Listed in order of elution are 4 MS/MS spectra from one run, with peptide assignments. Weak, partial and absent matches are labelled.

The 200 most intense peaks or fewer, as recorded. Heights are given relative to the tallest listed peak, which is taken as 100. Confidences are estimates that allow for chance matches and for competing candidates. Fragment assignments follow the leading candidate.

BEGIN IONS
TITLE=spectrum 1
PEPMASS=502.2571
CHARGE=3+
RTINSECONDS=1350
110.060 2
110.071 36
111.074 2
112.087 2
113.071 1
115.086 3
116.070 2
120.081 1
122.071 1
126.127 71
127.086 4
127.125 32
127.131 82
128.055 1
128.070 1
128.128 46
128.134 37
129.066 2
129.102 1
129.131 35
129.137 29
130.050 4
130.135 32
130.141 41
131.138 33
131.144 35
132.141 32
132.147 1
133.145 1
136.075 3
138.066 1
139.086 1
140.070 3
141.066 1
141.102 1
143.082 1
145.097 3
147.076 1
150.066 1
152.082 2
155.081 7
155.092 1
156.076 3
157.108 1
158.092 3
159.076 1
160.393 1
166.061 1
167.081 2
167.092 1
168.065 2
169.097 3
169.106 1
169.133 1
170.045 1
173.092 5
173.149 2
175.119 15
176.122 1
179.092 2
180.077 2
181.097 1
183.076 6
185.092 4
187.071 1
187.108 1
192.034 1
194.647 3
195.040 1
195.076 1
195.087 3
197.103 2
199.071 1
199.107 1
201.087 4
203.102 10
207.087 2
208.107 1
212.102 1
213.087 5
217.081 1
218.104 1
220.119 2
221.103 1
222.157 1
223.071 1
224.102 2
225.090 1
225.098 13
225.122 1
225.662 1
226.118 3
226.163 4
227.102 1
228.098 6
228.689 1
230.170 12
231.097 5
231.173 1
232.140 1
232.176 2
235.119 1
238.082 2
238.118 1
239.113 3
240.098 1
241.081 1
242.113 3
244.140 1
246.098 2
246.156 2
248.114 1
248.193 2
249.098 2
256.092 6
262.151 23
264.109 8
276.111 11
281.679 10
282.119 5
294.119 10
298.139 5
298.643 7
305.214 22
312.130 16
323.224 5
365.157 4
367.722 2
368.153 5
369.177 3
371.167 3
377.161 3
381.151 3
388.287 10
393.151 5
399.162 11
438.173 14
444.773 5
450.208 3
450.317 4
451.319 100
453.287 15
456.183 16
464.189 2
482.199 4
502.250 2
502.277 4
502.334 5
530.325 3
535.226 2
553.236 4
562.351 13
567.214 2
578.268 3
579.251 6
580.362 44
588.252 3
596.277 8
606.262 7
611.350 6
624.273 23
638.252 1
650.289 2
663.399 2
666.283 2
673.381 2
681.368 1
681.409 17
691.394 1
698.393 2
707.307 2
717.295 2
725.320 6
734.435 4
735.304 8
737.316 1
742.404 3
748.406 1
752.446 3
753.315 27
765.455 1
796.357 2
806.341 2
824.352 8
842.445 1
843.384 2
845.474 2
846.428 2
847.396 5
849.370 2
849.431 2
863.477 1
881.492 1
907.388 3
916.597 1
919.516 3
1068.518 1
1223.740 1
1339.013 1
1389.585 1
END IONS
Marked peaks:
m/z 110.071: Imm-H
m/z 111.074: Imm-H 13C
m/z 126.127: reporter ion
m/z 127.086: internal GP-CO
m/z 127.125: reporter ion
m/z 127.131: reporter ion
m/z 128.128: reporter ion
m/z 128.134: reporter ion
m/z 129.131: reporter ion
m/z 129.137: reporter ion
m/z 130.135: reporter ion
m/z 130.141: reporter ion
m/z 131.138: reporter ion
m/z 131.144: reporter ion
m/z 132.141: reporter ion
m/z 132.147: reporter ion
m/z 133.145: reporter ion
m/z 141.102: internal PA-CO
m/z 145.097: internal AT-CO
m/z 147.076: a(2)
m/z 155.081: internal GP
m/z 169.097: internal PA
m/z 173.092: internal AT
m/z 183.076: internal AE-H2O
m/z 197.103: internal SH-CO
m/z 201.087: internal AE
m/z 203.102: internal TE-CO
m/z 207.087: internal SH-H2O
m/z 213.087: internal TE-H2O
m/z 224.102: internal SGP-H2O
m/z 225.098: internal SH
m/z 226.118: internal GPA
m/z 226.163: y(1)^2+
m/z 231.097: internal TE
m/z 242.113: internal SGP
m/z 264.109: internal HSG-H2O
m/z 281.679: y(2)-H2O^2+
m/z 282.119: internal HSG
m/z 294.119: b(3)-H2O
m/z 298.139: internal PAE
m/z 305.214: intact tag
m/z 312.130: b(3)
m/z 367.722: y(4)-H2O^2+
m/z 368.153: b(8)-H2O^2+
m/z 369.177: internal PAEA
m/z 371.167: a(4)
m/z 377.161: b(8)^2+
m/z 381.151: b(4)-H2O
m/z 399.162: b(4)
m/z 438.173: b(5)-H2O
m/z 451.319: y(1)
m/z 456.183: b(5)
m/z 535.226: b(6)-H2O
m/z 553.236: b(6)
m/z 562.351: y(2)-H2O
m/z 580.362: y(2)
m/z 596.277: a(7)
m/z 606.262: b(7)-H2O
m/z 624.273: b(7)
m/z 663.399: y(3)-H2O
m/z 681.409: y(3)
m/z 725.320: a(8)
m/z 734.435: y(4)-H2O
m/z 735.304: b(8)-H2O
m/z 752.446: y(4)
m/z 753.315: b(8)
m/z 796.357: a(9)
m/z 806.341: b(9)-H2O
m/z 824.352: b(9)
m/z 863.477: y(5)-H2O
m/z 881.492: y(5)
m/z 907.388: b(10)-H2O
Peptide call: SSHSGPAEATEK[+304.2071]
Confidence in the match: firm, 98%
Elemental formula: C56[13C]7H102N16[15N]2O24; Protein: C-type mannose receptor 2 (Mrc2, Q64449); Protein positions: 1454-1465

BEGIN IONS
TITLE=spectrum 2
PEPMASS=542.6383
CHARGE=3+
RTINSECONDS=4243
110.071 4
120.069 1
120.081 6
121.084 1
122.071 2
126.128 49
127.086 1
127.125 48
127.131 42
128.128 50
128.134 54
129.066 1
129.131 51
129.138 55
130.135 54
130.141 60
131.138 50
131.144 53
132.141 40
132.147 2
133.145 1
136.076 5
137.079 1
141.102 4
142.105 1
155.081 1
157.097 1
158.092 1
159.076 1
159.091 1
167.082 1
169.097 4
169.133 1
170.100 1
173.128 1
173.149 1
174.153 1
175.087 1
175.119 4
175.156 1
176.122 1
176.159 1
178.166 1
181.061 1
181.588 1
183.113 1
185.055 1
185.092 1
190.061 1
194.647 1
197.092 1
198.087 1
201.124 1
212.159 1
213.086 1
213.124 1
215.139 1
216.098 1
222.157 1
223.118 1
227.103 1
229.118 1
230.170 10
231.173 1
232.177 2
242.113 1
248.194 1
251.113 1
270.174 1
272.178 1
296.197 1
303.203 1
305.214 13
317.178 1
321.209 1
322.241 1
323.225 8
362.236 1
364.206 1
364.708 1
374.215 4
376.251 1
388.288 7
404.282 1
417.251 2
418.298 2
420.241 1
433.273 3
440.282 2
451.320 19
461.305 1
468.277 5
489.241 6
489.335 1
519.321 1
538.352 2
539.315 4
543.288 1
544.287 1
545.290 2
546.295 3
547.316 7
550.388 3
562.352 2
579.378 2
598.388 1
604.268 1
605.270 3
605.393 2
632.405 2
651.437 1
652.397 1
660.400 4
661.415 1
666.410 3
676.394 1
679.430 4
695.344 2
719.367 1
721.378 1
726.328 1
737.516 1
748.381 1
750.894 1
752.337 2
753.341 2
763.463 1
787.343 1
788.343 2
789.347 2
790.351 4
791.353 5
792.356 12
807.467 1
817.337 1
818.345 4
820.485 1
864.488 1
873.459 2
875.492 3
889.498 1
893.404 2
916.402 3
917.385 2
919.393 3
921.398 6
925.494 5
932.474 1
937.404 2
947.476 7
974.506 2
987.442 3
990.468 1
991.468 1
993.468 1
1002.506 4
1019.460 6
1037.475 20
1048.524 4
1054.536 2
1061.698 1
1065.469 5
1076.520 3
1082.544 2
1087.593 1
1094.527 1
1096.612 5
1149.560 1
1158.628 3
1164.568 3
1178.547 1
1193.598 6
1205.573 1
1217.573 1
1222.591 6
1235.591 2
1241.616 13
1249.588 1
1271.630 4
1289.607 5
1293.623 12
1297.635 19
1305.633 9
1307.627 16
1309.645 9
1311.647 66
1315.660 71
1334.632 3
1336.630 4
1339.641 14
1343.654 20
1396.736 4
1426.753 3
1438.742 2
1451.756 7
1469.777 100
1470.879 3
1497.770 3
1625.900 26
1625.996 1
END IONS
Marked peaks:
m/z 126.128: reporter ion
m/z 127.125: reporter ion
m/z 127.131: reporter ion
m/z 128.128: reporter ion
m/z 128.134: reporter ion
m/z 129.131: reporter ion
m/z 129.138: reporter ion
m/z 130.135: reporter ion
m/z 130.141: reporter ion
m/z 131.138: reporter ion
m/z 131.144: reporter ion
m/z 132.141: reporter ion
m/z 132.147: reporter ion
m/z 133.145: reporter ion
m/z 136.076: Imm-Y
m/z 137.079: Imm-Y 13C
m/z 305.214: intact tag
m/z 440.282: a(1)
m/z 451.320: y(1)
m/z 468.277: b(1)
m/z 539.315: b(2)
m/z 550.388: y(2)
m/z 652.397: b(3)
m/z 661.415: y(3)-H2O
m/z 679.430: y(3)
m/z 873.459: y(5)
m/z 947.476: b(6)
m/z 974.506: y(6)
m/z 1048.524: a(7)
m/z 1076.520: b(7)
m/z 1087.593: y(7)
m/z 1158.628: y(8)
m/z 1625.900: precursor
Peptide call: [+304.2071]-YALTGDEVK[+304.2071] with a sodium ion in place of a proton (+21.982 Da) (unlocalised)
Confidence in the match: tentative, 40%

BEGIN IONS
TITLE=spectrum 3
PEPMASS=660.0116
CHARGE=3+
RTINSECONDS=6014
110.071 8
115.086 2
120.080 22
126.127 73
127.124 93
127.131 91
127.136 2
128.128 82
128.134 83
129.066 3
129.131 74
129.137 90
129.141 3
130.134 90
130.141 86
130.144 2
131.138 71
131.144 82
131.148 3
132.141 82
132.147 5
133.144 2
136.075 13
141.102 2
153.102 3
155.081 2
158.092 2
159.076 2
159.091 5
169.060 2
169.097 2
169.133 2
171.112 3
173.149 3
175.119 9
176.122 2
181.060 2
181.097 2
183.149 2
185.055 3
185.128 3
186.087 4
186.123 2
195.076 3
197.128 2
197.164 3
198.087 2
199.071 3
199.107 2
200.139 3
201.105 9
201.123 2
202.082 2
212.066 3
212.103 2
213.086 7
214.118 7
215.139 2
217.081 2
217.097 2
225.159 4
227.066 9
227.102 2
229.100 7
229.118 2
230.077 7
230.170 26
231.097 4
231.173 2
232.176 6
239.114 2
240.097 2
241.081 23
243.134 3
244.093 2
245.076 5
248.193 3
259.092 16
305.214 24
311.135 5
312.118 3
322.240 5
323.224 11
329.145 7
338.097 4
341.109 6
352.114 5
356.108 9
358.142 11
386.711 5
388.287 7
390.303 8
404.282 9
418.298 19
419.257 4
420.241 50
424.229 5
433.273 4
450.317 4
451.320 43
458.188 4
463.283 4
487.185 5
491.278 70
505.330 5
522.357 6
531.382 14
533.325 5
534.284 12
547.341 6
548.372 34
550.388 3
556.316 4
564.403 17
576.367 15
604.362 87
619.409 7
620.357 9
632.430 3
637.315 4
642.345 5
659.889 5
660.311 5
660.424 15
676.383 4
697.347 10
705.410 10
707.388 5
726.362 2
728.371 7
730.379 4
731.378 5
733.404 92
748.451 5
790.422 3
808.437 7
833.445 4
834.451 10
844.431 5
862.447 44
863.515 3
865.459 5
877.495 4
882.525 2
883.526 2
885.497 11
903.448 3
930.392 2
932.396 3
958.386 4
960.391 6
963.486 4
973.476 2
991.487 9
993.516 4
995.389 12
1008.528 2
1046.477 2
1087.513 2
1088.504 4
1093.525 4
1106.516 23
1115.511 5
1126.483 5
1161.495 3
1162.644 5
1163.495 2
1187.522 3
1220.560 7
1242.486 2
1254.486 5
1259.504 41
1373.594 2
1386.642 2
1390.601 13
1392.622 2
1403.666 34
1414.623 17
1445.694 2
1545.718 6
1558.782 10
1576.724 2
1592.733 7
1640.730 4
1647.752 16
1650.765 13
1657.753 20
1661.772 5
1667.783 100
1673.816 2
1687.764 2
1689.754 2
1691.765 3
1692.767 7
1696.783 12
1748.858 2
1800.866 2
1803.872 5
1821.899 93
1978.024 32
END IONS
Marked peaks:
m/z 126.127: reporter ion
m/z 127.124: reporter ion
m/z 127.131: reporter ion
m/z 127.136: reporter ion
m/z 128.128: reporter ion
m/z 128.134: reporter ion
m/z 129.131: reporter ion
m/z 129.137: reporter ion
m/z 129.141: reporter ion
m/z 130.134: reporter ion
m/z 130.141: reporter ion
m/z 130.144: reporter ion
m/z 131.138: reporter ion
m/z 131.144: reporter ion
m/z 131.148: reporter ion
m/z 132.141: reporter ion
m/z 132.147: reporter ion
m/z 133.144: reporter ion
m/z 159.091: Imm-W
m/z 305.214: intact tag
m/z 420.241: b(1)
m/z 451.320: y(1)
m/z 505.330: a(2)
m/z 533.325: b(2)
m/z 564.403: y(2)
m/z 833.445: b(4)
m/z 885.497: y(5)
m/z 1093.525: b(6)
m/z 1414.623: b(9)
m/z 1445.694: y(9)
m/z 1558.782: y(10)
m/z 1978.024: precursor
Peptide call: [+304.2071]-DIWNMEPSDLK[+304.2071], carrying a sodium ion in place of a proton (+21.982 Da) at an undetermined site
Confidence in the match: speculative, 35%

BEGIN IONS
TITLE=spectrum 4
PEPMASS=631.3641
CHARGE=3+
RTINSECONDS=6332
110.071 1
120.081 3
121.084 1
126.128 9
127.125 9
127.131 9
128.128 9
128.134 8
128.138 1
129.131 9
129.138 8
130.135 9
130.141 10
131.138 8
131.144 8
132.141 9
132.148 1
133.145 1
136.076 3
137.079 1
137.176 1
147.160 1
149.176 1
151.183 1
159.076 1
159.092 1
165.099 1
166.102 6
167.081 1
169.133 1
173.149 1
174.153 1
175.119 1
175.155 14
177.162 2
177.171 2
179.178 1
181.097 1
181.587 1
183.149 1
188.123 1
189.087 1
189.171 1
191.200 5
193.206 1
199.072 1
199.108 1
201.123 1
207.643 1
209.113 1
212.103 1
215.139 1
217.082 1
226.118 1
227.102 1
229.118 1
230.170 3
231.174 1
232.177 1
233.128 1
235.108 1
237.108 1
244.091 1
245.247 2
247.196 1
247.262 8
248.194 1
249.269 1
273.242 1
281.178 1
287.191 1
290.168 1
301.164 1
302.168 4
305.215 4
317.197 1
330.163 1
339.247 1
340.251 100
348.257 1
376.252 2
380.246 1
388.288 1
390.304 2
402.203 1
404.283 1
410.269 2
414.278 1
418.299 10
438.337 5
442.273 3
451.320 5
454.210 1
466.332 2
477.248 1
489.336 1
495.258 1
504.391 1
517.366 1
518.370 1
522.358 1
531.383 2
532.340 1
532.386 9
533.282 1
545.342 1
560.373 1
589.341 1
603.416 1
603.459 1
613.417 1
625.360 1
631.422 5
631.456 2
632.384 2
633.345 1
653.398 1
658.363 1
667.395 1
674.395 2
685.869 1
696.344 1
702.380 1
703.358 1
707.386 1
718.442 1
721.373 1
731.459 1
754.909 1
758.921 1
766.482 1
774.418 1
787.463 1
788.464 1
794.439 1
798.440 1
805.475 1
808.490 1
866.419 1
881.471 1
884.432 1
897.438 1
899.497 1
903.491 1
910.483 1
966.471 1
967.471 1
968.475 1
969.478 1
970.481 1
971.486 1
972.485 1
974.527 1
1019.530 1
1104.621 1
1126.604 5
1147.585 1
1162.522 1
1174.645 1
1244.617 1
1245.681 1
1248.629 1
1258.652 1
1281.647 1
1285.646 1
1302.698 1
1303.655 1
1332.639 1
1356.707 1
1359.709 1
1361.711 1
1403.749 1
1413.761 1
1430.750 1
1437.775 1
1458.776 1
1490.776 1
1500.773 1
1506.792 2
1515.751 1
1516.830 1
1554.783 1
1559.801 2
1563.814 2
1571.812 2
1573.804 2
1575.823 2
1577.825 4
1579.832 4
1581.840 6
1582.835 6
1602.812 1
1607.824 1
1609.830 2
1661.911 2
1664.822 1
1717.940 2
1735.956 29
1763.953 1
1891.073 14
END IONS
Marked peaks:
m/z 126.128: reporter ion
m/z 127.125: reporter ion
m/z 127.131: reporter ion
m/z 128.128: reporter ion
m/z 128.134: reporter ion
m/z 128.138: reporter ion
m/z 129.131: reporter ion
m/z 129.138: reporter ion
m/z 130.135: reporter ion
m/z 130.141: reporter ion
m/z 131.138: reporter ion
m/z 131.144: reporter ion
m/z 132.141: reporter ion
m/z 132.148: reporter ion
m/z 133.145: reporter ion
m/z 305.215: intact tag
m/z 348.257: a(1)
m/z 376.252: b(1)
m/z 451.320: y(1)
m/z 489.336: b(2)
m/z 522.358: y(2)
m/z 625.360: precursor-H2O^3+
m/z 653.398: y(3)
m/z 702.380: y(11)^2+
m/z 718.442: b(5)
m/z 758.921: y(12)^2+
m/z 766.482: y(4)
m/z 787.463: b(6)-H2O
m/z 805.475: b(6)
m/z 903.491: y(5)
m/z 974.527: y(6)
m/z 1126.604: b(9)
m/z 1174.645: y(8)
m/z 1245.681: y(9)
m/z 1302.698: y(10)
m/z 1403.749: y(11)
m/z 1516.830: y(12)
Peptide call: [+304.2071]-AITGASLADIMAK[+304.2071], carrying a sodium ion in place of a proton (+21.982 Da) at an undetermined site
Confidence in the match: tentative, 40%

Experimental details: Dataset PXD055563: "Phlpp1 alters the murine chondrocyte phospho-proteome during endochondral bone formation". The material is from Mus musculus. Sample details: material: chondrocytes; extract: total protein (unenriched); fraction: 04. Cleaved with trypsin. MS/MS acquired on Orbitrap Fusion Lumos.